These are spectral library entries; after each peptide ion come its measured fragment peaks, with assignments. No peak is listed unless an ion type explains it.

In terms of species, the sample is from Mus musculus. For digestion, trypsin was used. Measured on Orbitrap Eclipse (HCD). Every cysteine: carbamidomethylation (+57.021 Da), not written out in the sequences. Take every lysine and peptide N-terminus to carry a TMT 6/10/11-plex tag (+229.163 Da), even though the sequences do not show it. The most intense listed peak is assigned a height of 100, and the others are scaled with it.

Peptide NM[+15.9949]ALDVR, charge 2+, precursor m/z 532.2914
	158.092 / 6 (y1-NH3)
	175.119 / 24 (y1)
	230.170 / 47 (intact tag)
	257.161 / 8 (y2-NH3)
	274.187 / 100 (y2)
	316.218 / 18 (a1)
	344.213 / 11 (b1)
	427.250 / 7 (b2-CH4SO)
	491.248 / 2 (b2)
	498.287 / 12 (b3-CH4SO)
	500.293 / 12 (prec-CH4SO 2+)
	562.285 / 3 (b3)
	573.340 / 4 (y5)
	611.371 / 8 (b4-CH4SO)
	726.397 / 42 (b5-CH4SO)
	790.396 / 4 (b5)
Probability: 98%

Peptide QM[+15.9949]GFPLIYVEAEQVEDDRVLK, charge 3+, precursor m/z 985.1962
	120.081 / 15 (imm(F))
	136.076 / 25 (imm(Y))
	183.149 / 21 (int(PL-CO))
	211.144 / 31 (int(PL))
	230.170 / 100 (intact tag)
	235.144 / 8 (int(YV-CO))
	263.139 / 7 (int(YV))
	324.228 / 18 (int(PLI))
	330.234 / 42 (a1)
	358.229 / 47 (b1)
	372.768 / 25 (y4 2+)
	376.276 / 38 (y1)
	430.282 / 27 (y5 2+)
	441.266 / 12 (b2-CH4SO)
	487.291 / 8 (int(PLIY))
	489.360 / 22 (y2)
	498.287 / 29 (b3-CH4SO)
	505.264 / 7 (b2)
	562.286 / 14 (b3)
	588.428 / 13 (y3)
	645.356 / 54 (b4-CH4SO)
	665.880 / 7 (y9 2+)
	681.359 / 12 (a4)
	709.354 / 28 (b4)
	727.502 / 6 (y4-NH3)
	744.529 / 21 (y4)
	765.920 / 8 (y11 2+)
	842.530 / 7 (y5-NH3)
	855.492 / 35 (b6-CH4SO)
	859.556 / 28 (y5)
	919.490 / 21 (b6)
	961.506 / 8 (y14 2+)
	962.007 / 11 (y14 2+ 13C)
	968.576 / 21 (b7-CH4SO)
	974.582 / 7 (y6)
	1032.575 / 10 (b7)
	1103.627 / 8 (y7)
	1123.115 / 9 (y17 2+)
	1123.618 / 16 (y17 2+ 13C)
	1131.639 / 8 (b8-CH4SO)
	1202.694 / 7 (y8)
	1313.731 / 7 (y9-NH3)
	1330.750 / 7 (y9)
	1459.792 / 7 (y10)
	1530.829 / 13 (y11)
	1531.832 / 14 (y11 13C)
	1659.870 / 14 (y12)
	1758.939 / 7 (y13)
	1759.942 / 11 (y13 13C)
	1922.001 / 10 (y14)
	1923.004 / 16 (y14 13C)
Probability: 99%

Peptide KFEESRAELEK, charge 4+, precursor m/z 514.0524
	120.081 / 10 (imm(F))
	230.170 / 100 (intact tag)
	294.218 / 7 (b1 2+)
	376.276 / 47 (y1)
	412.576 / 8 (b6 3+)
	432.273 / 18 (b3 2+)
	470.272 / 8 (int(RAEL))
	487.307 / 8 (y2-H2O)
	496.794 / 18 (b4 2+)
	505.318 / 36 (y2)
	531.311 / 26 (y7 2+)
	540.311 / 6 (b5 2+)
	609.847 / 29 (b6-NH3 2+)
	618.402 / 24 (y3)
	645.366 / 12 (b7-NH3 2+)
	645.867 / 13 (b7-NH3 2+ 13C)
	709.887 / 12 (b8-NH3 2+)
	710.388 / 15 (b8-NH3 2+ 13C)
	733.888 / 8 (y10 2+)
	734.388 / 9 (y10 2+ 13C)
	747.444 / 10 (y4)
	818.480 / 9 (y5)
	839.464 / 5 (b10 2+)
Probability: 99%